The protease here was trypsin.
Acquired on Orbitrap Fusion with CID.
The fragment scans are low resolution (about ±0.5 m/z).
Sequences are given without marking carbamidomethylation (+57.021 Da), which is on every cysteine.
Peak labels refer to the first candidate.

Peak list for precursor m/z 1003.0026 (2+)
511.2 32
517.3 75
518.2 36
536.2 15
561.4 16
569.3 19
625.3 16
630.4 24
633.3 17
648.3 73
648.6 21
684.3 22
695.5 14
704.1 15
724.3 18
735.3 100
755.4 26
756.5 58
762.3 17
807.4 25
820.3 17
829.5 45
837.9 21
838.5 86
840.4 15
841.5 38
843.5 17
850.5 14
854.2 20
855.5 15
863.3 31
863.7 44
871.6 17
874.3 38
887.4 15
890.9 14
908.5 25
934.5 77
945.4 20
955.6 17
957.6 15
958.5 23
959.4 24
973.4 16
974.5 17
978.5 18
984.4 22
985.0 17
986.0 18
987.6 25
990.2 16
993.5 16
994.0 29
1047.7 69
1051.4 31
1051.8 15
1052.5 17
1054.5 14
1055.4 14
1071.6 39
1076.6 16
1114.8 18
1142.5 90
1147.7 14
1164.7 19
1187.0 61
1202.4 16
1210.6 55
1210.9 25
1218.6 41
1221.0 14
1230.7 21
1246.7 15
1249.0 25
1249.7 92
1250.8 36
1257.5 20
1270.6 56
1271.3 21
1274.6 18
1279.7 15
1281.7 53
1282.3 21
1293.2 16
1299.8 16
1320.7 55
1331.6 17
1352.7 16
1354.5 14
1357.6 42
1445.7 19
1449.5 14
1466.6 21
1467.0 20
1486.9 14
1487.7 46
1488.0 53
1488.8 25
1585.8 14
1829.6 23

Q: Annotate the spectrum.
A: 735.3 y6, 1142.5 b11, 934.5 y8, 648.3 y5, 1047.7 y9, 1270.6 b12, 1210.6 y10, 1281.7 y11, 1357.6 b13, 1071.6 b10, 511.2 a4, 863.3 y7, 994.0 prec-H2O 2+, 807.4 y15 2+, 630.4 y5-H2O, 958.5 b9, 1466.6 y14, 724.3 b7, 1352.7 y12, 625.3 a6

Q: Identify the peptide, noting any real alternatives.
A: VEYFGGAAYLAQSPQLYK
Chance of being right: 0.99
Not ruled out: none found

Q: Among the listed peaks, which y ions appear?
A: y5, y6, y7, y8, y9, y10, y11, y12, y14 and y15.

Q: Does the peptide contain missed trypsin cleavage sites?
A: None were missed.